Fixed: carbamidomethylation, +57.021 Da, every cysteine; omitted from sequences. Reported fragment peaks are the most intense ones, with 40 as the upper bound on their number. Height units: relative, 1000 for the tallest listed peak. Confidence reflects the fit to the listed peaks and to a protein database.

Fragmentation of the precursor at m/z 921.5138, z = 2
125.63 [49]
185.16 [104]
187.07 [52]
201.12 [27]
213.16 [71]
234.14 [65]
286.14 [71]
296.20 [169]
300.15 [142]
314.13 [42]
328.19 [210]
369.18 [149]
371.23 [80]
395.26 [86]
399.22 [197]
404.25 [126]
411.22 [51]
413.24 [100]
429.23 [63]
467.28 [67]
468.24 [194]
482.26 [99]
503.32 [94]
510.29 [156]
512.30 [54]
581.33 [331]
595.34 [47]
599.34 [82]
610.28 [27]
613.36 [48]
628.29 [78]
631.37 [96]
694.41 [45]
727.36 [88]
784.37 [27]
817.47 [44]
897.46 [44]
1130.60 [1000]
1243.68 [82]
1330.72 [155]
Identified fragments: 185.16 = a2 | 187.07 = DA internal | 201.12 = LS internal | 213.16 = b2 | 234.14 = y2 | 286.14 = VDA internal | 300.15 = DAL internal | 314.13 = PSE internal | 328.19 = b3 | 371.23 = a4 | 399.22 = b4 | 404.25 = y4 | 503.32 = y5 | 512.30 = b5 | 581.33 = b6-H2O | 599.34 = b6 | 628.29 = PSESVQ internal | 631.37 = y6 | 694.41 = b7-H2O | 817.47 = y8 | 1130.60 = y11 | 1243.68 = y12 | 1330.72 = y13
Best candidate: LVDALSIPSESVQVGISK (near certain)
Modifications: none
Elemental formula: C81H140N20O28
Monoisotopic mass: 1841.0146 Da
Explained intensity: 69%
Backbone bonds with an ion: 11 of 17
Source protein: eIF-2-alpha kinase activator GCN1 (gcn1, Q54WR2)
Neutral mass: 1841.013 Da
Order not fixed by the main ion series: L1-V2, P8-E10, S11-V12, G15-I16, S17-K18

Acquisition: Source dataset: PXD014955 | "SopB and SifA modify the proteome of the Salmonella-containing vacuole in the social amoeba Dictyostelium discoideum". The study's record names Dictyostelium discoideum and Salmonella enterica subsp. enterica serovar Typhimurium str. 14028S. The study asks how the Salmonella Typhimurium effectors SopB and SifA remodel the Salmonella-containing vacuole in the amoeba Dictyostelium discoideum. Fractions enriched in the vacuoles were isolated from amoebae infected with wild-type, sopB or sifA bacteria and analysed by gel-fractionated shotgun proteomics. Conditions of this sample: fraction: gel slice 2. Peptides were produced with trypsin as the protease. The mass spectrometer used was Q Exactive, with HCD as the fragmentation method.